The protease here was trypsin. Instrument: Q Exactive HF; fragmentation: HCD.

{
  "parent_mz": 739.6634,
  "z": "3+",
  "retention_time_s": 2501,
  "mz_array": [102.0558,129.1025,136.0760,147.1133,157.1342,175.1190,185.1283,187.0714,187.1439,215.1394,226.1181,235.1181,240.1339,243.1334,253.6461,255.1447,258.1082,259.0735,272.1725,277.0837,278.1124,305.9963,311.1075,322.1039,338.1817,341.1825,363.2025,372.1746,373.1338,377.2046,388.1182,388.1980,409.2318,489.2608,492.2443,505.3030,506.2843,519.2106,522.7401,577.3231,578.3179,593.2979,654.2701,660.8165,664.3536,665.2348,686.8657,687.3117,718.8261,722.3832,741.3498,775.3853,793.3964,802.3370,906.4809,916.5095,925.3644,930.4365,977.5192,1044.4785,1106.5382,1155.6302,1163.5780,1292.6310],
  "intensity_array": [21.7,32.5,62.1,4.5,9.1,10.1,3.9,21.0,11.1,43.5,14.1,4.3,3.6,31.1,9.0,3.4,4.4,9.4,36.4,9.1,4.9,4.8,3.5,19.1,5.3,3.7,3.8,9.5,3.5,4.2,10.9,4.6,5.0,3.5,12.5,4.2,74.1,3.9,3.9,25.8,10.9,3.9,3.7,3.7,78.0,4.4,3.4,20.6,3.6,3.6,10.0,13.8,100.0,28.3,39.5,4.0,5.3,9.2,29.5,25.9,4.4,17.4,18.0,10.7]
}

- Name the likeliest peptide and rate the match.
  IEEM(ox)YNEEGEAIESAPHPR (99%)

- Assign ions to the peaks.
  - 175.12: y1
- 272.17: y2
- 409.23: y3
- 506.28: y4
- 253.65: y4++
- 577.32: y5
- 664.35: y6
- 793.40: y7
- 906.48: y8
- 977.52: y9
- 489.26: y9++
- 1163.58: y11
- 1292.63: y12
- 243.13: b2
- 372.17: b3
- 519.21: b4
- 925.36: b7
- 255.14: y2-NH3
- 775.39: y7-H2O
- 388.20: y7-H2O++
- 215.14: a2
- 157.13: int. AI-CO
- 185.13: int. AI
- 187.07: int. EG
- 235.12: int. PH
- 258.11: int. GEA
- 259.07: int. EM(ox)-H2O
- 277.08: int. EM(ox)
- 278.11: int. YN
- 311.11: int. M(ox)Y
- 373.13: int. NEE
- 102.06: imm(E)
- 136.08: imm(Y)

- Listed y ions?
  y1, y2, y3, y4, y5, y6, y7, y8, y9, y11 and y12.